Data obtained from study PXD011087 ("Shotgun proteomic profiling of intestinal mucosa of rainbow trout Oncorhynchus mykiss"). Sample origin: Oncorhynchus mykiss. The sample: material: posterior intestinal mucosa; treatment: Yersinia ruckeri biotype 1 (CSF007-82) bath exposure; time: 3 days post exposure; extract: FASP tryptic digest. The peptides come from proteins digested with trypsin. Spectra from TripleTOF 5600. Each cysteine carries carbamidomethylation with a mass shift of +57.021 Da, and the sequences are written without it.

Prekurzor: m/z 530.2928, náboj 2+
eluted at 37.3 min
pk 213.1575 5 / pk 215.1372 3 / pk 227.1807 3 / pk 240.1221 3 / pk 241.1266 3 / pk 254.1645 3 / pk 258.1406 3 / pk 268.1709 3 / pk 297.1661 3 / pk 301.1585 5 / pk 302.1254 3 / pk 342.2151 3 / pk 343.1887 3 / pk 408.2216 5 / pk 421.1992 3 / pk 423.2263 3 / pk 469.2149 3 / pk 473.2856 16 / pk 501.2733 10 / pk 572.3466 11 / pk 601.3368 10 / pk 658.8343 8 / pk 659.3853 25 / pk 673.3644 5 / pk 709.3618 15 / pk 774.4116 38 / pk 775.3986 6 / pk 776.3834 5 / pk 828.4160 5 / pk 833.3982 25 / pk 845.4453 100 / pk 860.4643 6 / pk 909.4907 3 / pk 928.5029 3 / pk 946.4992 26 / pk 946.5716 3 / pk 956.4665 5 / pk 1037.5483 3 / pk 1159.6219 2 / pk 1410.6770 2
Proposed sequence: LTADSVNLAR, probability 0.99
Mods: none
Elemental formula: C44H78N14O16
Error: -0.9 ppm
Neutral mass: 1058.571 Da
Stretches of unproven order: N7-R10
Annotation: b2 (215.1372); b3-H2O (268.1709); y3-NH3 (342.2151); y8 2+ (423.2263); y4 (473.2856); y5 (572.3466); y6 (659.3853); y7 (774.4116); y8-NH3 (828.4160); y8 (845.4453); y9-H2O (928.5029); y9 (946.4992)